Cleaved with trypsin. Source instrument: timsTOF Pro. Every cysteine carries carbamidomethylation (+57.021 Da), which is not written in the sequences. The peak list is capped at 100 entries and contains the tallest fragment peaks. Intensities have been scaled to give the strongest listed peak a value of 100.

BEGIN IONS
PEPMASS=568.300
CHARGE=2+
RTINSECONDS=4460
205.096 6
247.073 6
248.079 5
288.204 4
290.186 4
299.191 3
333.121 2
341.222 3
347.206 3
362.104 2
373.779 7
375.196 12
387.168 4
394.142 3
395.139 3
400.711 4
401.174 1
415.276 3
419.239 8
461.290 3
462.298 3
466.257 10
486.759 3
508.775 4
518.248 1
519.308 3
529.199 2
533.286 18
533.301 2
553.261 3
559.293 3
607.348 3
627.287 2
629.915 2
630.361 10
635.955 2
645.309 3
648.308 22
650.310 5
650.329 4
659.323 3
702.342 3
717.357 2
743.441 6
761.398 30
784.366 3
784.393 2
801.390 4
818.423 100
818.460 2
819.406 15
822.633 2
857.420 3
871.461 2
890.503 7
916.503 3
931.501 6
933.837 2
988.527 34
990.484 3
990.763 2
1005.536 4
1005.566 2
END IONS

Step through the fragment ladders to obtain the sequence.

From precursor m/z 568.300 and charge 2+, the neutral mass comes to 1134.585 Da.

The y-ion series, read from the C-terminus, with a start of 19.018 (water plus a proton):
y2 288.204: +269.186 = a gap that fits L/I + R (order open)
y3 419.239: +131.035 = M
y4 533.286: +114.047 = N
y5 648.308: +115.022 = D
y6 761.398: +113.090 = L/I
y7 818.423: +57.025 = G
y8 931.501: +113.078 = L/I
y9 988.527: +57.026 = G
MH+ exceeds the last y ion by 147.07, corresponding to F

Take a proton (1.007) as the start and read the b series from the N-terminus:
b2 205.096: +204.089 = a gap that fits F + G (order open)
b4 375.196: +170.100 = a gap that fits A + V, or G + L/I (order open)
b 717.357: +342.161 = a gap that fits R + W (order open)
(MH+ - H2O) less the final b ion: 400.23 = a gap, not read here

Reading, N- to C-terminus: FGLGLDNM[269.186 Da] (unresolved stretches are given as masses). Mass does not tell L from I, so L stands for either.

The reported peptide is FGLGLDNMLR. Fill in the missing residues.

269.186: LR, 269.185 by calculation
Its calculated mass is 1134.586 Da, and the precursor gives 1134.585.

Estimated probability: 99%
Peak annotations:
* 288.204 = y2 +LR
* 419.239 = y3 +M
* 533.286 = y4 +N
* 648.308 = y5 +D
* 761.398 = y6 +L
* 818.423 = y7 +G
* 931.501 = y8 +L
* 466.257 = y8^2
* 988.527 = y9 +G
* 205.096 = b2 +FG
* 375.196 = b4 +LG
* 717.357 = b7 +LDN
* 801.390 = y7-17
* 400.711 = y7-18^2
* 290.186 = a3
* 347.206 = a4
* 559.293 = p-18^2
Looks chimeric with: MDFINIDLR (2+, m/z 568.79): b2 247.073, b3 394.142, y5 630.361, y6 743.441, y7 890.503, y8 1005.536